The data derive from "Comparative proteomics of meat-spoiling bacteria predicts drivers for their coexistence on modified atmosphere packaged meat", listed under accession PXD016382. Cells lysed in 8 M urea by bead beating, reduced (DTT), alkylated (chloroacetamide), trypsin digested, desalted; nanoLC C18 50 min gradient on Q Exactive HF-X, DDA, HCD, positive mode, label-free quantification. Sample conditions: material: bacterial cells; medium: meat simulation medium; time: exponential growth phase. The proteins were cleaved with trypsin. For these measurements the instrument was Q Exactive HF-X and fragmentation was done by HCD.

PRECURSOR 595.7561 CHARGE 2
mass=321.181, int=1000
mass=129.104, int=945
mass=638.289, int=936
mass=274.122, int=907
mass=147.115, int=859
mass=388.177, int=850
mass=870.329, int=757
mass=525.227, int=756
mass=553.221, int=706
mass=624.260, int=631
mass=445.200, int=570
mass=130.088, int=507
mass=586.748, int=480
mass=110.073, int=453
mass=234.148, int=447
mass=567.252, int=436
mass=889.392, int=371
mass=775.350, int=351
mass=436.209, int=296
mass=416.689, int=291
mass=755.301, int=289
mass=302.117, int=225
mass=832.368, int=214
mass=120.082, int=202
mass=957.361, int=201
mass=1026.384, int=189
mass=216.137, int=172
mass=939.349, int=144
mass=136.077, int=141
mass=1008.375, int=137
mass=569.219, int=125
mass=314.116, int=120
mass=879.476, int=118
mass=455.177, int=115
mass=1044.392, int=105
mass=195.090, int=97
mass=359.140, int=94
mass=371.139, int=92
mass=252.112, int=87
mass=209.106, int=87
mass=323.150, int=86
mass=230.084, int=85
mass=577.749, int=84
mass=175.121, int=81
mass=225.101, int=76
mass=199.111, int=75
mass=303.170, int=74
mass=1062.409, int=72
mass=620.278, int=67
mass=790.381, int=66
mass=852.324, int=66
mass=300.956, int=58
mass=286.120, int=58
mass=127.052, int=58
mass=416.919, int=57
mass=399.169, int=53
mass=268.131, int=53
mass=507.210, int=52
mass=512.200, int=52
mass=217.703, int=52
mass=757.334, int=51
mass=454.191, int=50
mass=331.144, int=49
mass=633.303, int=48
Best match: N[Ammonia-loss]GFGGHAMDSSK
Confidence: 0.70
Neutral mass: 1189.498 Da
Peaks accounted for: 110.073 = immonium H; 120.082 = immonium F; 127.052 = a2; 129.104 = y1-H2O; 130.088 = y1-NH3; 147.115 = y1; 195.090 = internal-GH; 209.106 = internal-HA; 216.137 = y2-H2O; 234.148 = y2; 252.112 = internal-GGH; 274.122 = a3; 302.117 = b3; 303.170 = y3-H2O; 321.181 = y3; 323.150 = internal-GGHA; 331.144 = a4; 359.140 = b4; 388.177 = y7++; 416.689 = y8++; 436.209 = y4; 445.200 = y9++; 455.177 = internal-HAMD; 525.227 = a6; 553.221 = b6; 567.252 = y5; 586.748 = prec-H2O++; 620.278 = y6-H2O; 624.260 = b7; 638.289 = y6; 755.301 = b8; 757.334 = y7-H2O; 775.350 = y7; 832.368 = y8; 852.324 = b9-H2O; 870.329 = b9; 889.392 = y9; 939.349 = b10-H2O; 957.361 = b10; 1026.384 = b11-H2O; 1044.392 = b11